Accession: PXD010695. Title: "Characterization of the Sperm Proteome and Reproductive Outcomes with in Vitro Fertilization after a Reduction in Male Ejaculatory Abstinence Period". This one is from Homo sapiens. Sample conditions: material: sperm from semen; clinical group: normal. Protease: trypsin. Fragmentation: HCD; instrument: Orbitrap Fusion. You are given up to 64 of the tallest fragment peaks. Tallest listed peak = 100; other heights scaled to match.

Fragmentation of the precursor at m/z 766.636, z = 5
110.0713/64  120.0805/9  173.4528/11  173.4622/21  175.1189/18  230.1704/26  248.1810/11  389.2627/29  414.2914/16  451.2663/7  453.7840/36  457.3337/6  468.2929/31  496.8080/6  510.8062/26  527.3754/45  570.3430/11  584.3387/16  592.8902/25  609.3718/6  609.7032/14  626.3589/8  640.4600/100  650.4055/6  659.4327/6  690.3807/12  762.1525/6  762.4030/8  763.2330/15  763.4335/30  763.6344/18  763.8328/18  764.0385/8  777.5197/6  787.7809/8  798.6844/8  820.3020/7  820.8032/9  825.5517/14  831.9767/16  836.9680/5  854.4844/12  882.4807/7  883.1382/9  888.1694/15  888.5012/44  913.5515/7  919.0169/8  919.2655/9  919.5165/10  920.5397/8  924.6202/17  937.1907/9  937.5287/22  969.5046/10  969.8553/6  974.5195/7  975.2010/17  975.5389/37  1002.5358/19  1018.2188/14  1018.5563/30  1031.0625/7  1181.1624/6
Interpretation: [+229.1629]-IAILHENFTTVK[+229.1629]PEDAYEDFIVK[+229.1629]PPVR (confidence 0.99)
Mods: a TMT 6/10/11-plex tag on the N-terminus, a TMT 6/10/11-plex tag on K12 and a TMT 6/10/11-plex tag on K23
Molecular formula: C170[13C]12H285N38[15N]3O48
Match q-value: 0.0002
Species: Homo sapiens
Order not shown by the fragments: I1-A2, P13-D15, A16-E18, F20-I21, P24-V26
Fragment assignments:
imm H	110.0713
imm F	120.0805
y1	175.1189
whole tag	230.1704
b5++	389.2627
b2	414.2914
y4-NH3	451.2663
b6++	453.7840
int. VK[+229.1629]	457.3337
y4	468.2929
b7++	510.8062
b3	527.3754
b8++	584.3387
y8++	592.8902
b12+++	609.3718
b4	640.4600
y9++	650.4055
int. TTVK[+229.1629]	659.4327
precursor-NH3^5	763.2330
precursor-NH3^5 isotope	763.4335
precursor-NH3^5 2nd isotope	763.6344
precursor-NH3^5 3rd isotope	763.8328
b5	777.5197
y16+++	787.7809
y17+++	820.8032
y5	825.5517
y12++	831.9767
y18+++	854.4844
y19+++	888.1694
y19+++ isotope	888.5012
b12++	913.5515
y6	924.6202
y20+++	937.1907
y20+++ isotope	937.5287
y21+++	975.2010
y21+++ isotope	975.5389
y15++	1002.5358
y22+++	1018.2188
y22+++ isotope	1018.5563
y16++	1181.1624